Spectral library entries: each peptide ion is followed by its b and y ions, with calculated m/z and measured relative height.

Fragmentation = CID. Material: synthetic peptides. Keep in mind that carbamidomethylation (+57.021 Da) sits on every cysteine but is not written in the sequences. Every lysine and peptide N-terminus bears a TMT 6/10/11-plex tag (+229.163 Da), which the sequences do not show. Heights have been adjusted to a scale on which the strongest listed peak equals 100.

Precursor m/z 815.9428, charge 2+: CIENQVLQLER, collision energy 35
<pre>
- 304.162 6 "y2"
- 329.698 1 "y5 2+"
- 390.201 70 "b1"
- 417.246 13 "y3"
- 503.285 42 "b2"
- 545.304 28 "y4"
- 632.328 89 "b3"
- 658.388 41 "y5"
- 746.370 31 "b4"
- 757.457 27 "y6"
- 874.429 86 "b5"
- 885.515 27 "y7"
- 973.497 99 "b6"
- 999.558 100 "y8"
- 1086.582 81 "b7"
- 1128.601 78 "y9"
- 1214.640 50 "b8"
- 1241.685 78 "y10"
- 1327.724 22 "b9"
- 1456.767 68 "b10"
</pre>

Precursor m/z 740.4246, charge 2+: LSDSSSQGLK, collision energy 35
<pre>
- 343.254 13 "b1"
- 376.276 23 "y1"
- 430.286 9 "b2"
- 489.360 5 "y2"
- 545.313 92 "b3"
- 546.381 23 "y3"
- 632.345 8 "b4"
- 674.440 8 "y4"
- 719.377 14 "b5"
- 761.472 13 "y5"
- 806.409 5 "b6"
- 848.504 11 "y6"
- 934.468 18 "b7"
- 935.536 100 "y7"
- 991.489 12 "b8"
- 1050.563 12 "y8"
- 1104.573 18 "b9"
- 1137.595 34 "y9"
</pre>

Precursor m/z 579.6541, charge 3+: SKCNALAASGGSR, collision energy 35
<pre>
- 175.119 9 "y1"
- 317.202 9 "b1"
- 337.734 6 "b2 2+"
- 359.696 2 "y8 2+"
- 376.194 11 "y4"
- 395.214 2 "y9 2+"
- 417.749 11 "b3 2+"
- 452.236 6 "y10 2+"
- 463.226 15 "y5"
- 474.770 72 "b4 2+"
- 510.289 100 "b5 2+"
- 532.251 6 "y11 2+"
- 534.263 34 "y6"
- 566.831 98 "b6 2+"
- 602.350 83 "b7 2+"
- 605.300 53 "y7"
- 637.868 57 "b8 2+"
- 674.460 6 "b2"
- 681.384 26 "b9 2+"
- 709.895 9 "b10 2+"
- 710.880 17 "y12 2+"
- 718.384 32 "y8"
- 738.406 30 "b11 2+"
- 781.922 57 "b12 2+"
- 789.421 62 "y9"
- 903.464 6 "y10"
- 948.534 2 "b4"
- 1063.495 4 "y11"
</pre>

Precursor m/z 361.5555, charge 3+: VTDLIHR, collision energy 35
<pre>
- 156.593 13 "y2 2+"
- 175.119 12 "y1"
- 213.135 17 "y3 2+"
- 269.677 60 "y4 2+"
- 312.178 100 "y2"
- 327.190 4 "y5 2+"
- 329.239 7 "b1"
- 425.262 54 "y3"
- 430.286 4 "b2"
- 454.774 8 "b6 2+"
- 538.346 5 "y4"
- 545.313 84 "b3"
- 653.373 1 "y5"
- 658.397 61 "b4"
- 771.481 7 "b5"
</pre>

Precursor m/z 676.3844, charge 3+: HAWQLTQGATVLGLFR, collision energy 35
<pre>
- 312.676 5 "b3 2+"
- 322.187 13 "y2"
- 367.229 2 "b1"
- 376.706 36 "b4 2+"
- 433.248 30 "b5 2+"
- 435.271 11 "y3"
- 438.266 5 "b2"
- 438.769 1 "y8 2+"
- 467.279 1 "y9 2+"
- 483.772 24 "b6 2+"
- 492.293 85 "y4"
- 531.309 7 "y10 2+"
- 547.801 34 "b7 2+"
- 576.312 42 "b8 2+"
- 581.833 11 "y11 2+"
- 605.377 62 "y5"
- 611.830 53 "b9 2+"
- 624.346 11 "b3"
- 638.375 4 "y12 2+"
- 662.354 32 "b10 2+"
- 702.404 5 "y13 2+"
- 704.445 40 "y6"
- 711.888 25 "b11 2+"
- 752.404 17 "b4"
- 768.430 100 "b12 2+"
- 796.941 36 "b13 2+"
- 805.493 37 "y7"
- 853.483 28 "b14 2+"
- 865.488 17 "b5"
- 876.530 15 "y8"
- 927.017 10 "b15 2+"
- 933.552 58 "y9"
- 966.536 10 "b6"
- 1061.610 17 "y10"
- 1094.594 2 "b7"
- 1162.658 8 "y11"
- 1275.742 1 "y12"
</pre>

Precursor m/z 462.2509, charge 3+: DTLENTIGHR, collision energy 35
<pre>
- 156.593 1 "y2 2+"
- 175.119 6 "y1"
- 185.103 1 "y3 2+"
- 241.645 7 "y4 2+"
- 292.169 4 "y5 2+"
- 312.178 8 "y2"
- 345.197 9 "b1"
- 349.191 19 "y6 2+"
- 369.199 100 "y3"
- 413.712 6 "y7 2+"
- 446.245 16 "b2"
- 482.283 44 "y4"
- 520.778 2 "y9 2+"
- 559.329 39 "b3"
- 583.331 15 "y5"
- 605.817 3 "b9 2+"
- 688.371 38 "b4"
- 697.374 11 "y6"
- 802.414 15 "b5"
- 826.417 2 "y7"
- 903.462 13 "b6"
</pre>

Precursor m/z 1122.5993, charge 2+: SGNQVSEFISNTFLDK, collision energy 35
<pre>
- 317.202 1 "b1"
- 374.224 3 "b2"
- 376.276 84 "y1"
- 488.267 16 "b3"
- 491.303 20 "y2"
- 604.387 21 "y3"
- 616.325 53 "b4"
- 715.394 54 "b5"
- 751.455 23 "y4"
- 802.426 24 "b6"
- 852.503 23 "y5"
- 931.468 71 "b7"
- 966.546 25 "y6"
- 1053.578 100 "y7"
- 1078.537 76 "b8"
- 1166.662 33 "y8"
- 1191.621 75 "b9"
- 1278.653 18 "b10"
- 1313.730 49 "y9"
- 1392.696 20 "b11"
- 1442.773 19 "y10"
- 1493.743 12 "b12"
- 1529.805 61 "y11"
- 1628.873 16 "y12"
- 1640.812 13 "b13"
- 1753.896 14 "b14"
- 1756.932 3 "y13"
- 1868.923 70 "b15"
- 1870.975 11 "y14"
- 1927.996 5 "y15"
</pre>

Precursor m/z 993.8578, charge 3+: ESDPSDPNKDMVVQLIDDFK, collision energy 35
<pre>
- 359.213 2 "b1"
- 376.276 4 "y1"
- 446.245 1 "b2"
- 523.344 16 "y2"
- 561.272 38 "b3"
- 638.371 10 "y3"
- 714.872 2 "b9 2+"
- 753.398 6 "y4"
- 772.386 14 "b10 2+"
- 837.906 6 "b11 2+"
- 860.383 57 "b6"
- 866.482 6 "y5"
- 887.440 11 "b12 2+"
- 936.974 10 "b13 2+"
- 955.047 2 "y12 2+"
- 957.436 2 "b7"
- 979.566 4 "y6"
- 1001.004 4 "b14 2+"
- 1057.546 9 "b15 2+"
- 1060.595 100 "y14 2+"
- 1107.625 4 "y7"
- 1114.088 6 "b16 2+"
- 1118.108 1 "y15 2+"
- 1171.601 11 "b17 2+"
- 1206.693 6 "y8"
- 1210.151 50 "y17 2+"
- 1229.115 17 "b18 2+"
- 1302.649 2 "b19 2+"
- 1305.762 1 "y9"
- 1311.180 3 "y19 2+"
- 1436.802 6 "y10"
- 1543.764 1 "b10"
</pre>